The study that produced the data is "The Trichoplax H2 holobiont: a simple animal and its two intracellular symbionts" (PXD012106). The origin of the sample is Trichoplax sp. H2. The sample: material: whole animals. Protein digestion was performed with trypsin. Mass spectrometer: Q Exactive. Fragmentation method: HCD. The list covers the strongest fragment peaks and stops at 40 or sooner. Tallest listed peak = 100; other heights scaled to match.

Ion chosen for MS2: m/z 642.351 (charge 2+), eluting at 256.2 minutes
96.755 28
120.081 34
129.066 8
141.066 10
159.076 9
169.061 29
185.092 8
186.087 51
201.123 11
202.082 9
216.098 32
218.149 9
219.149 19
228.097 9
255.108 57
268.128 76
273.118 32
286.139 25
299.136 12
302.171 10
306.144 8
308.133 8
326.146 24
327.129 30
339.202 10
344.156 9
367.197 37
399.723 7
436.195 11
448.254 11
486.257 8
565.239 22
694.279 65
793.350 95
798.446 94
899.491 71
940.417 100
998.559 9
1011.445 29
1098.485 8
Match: [Acetyl]-AATVTPLAVGGER
Match confidence: probable
Modified residues: acetylation on the N-terminus | Molecular formula: C55H94N16O19 | Theoretical neutral mass: 1282.6881 Da | Share of listed intensity explained: 31% | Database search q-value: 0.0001 | From protein: T-complex protein 1 subunit alpha (TRIADDRAFT_63350, B3S2A0) | Position in protein: 2-14 | Residues whose order the peaks leave open: A1-A2, P6-R13
Peak annotations:
ion	m/z
b2	185.092
b3-H2O	268.128
b3	286.139
internal TVT	302.171
y3-NH3	344.156
b4-H2O	367.197
y8 2+	399.723
b5	486.257
y8	798.446
y9	899.491
y10	998.559